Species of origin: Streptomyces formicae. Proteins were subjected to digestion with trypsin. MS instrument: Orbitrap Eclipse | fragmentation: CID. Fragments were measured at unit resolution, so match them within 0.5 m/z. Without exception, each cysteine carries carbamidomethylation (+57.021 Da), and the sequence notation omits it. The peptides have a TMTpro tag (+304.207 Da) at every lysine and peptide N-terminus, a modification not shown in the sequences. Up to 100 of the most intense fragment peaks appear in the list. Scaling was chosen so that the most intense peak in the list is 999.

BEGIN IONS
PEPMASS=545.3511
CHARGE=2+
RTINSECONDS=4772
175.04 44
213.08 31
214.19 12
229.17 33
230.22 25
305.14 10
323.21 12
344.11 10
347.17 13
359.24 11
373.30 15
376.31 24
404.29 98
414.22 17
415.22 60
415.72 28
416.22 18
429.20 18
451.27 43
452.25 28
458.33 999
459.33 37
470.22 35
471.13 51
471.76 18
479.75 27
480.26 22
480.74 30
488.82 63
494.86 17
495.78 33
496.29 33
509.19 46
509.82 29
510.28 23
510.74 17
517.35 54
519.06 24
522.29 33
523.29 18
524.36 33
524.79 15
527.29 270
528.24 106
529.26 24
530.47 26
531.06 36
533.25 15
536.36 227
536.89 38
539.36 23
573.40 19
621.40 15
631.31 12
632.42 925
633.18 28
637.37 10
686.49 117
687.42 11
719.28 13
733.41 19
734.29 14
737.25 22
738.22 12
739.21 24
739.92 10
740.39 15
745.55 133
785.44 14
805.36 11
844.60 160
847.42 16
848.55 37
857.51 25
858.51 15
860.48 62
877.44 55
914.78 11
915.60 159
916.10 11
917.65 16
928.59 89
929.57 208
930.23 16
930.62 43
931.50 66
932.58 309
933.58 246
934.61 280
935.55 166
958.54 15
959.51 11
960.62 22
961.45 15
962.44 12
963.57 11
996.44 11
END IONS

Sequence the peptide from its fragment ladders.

The neutral mass calculated from the precursor m/z 545.3511 and charge 2+ is 1088.688 Da.

The y series goes from the C-terminus, and its starting value is water plus a proton (19.018):
y1 175.04: +156.02 = R
y(n) 458.33: +283.29 = a mass that would fit P + W
y(n) 686.49: +228.16 = a mass that would fit D + L/I, or E + V, or M + P, or N + N
Gap from the last y ion to MH+: 403.20 = V with the terminal +304.21

The b series goes from the N-terminus, and its starting value is a proton (1.007):
b1 404.29: +403.28 = V with the terminal +304.21
b2 517.35: +113.06 = L/I
b3 632.42: +115.07 = D
b4 745.55: +113.13 = L/I
b5 844.60: +99.05 = V
b6 915.60: +71.00 = A
From the last b ion to the whole peptide (MH+, less water): 156.08 = R

Result: VLDLVAR, 1088.688 Da (calculated). The mass differences alone cannot distinguish L from I.

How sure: 99%
What each peak is: 175.04 is y1; 229.17 is y2-17; 376.31 is a1; 404.29 is b1; 458.33 is y4; 459.33 is y4 13C; 517.35 is b2; 536.36 is precursor-18^2; 632.42 is b3; 686.49 is y6; 687.42 is y6 13C; 745.55 is b4; 844.60 is b5; 915.60 is b6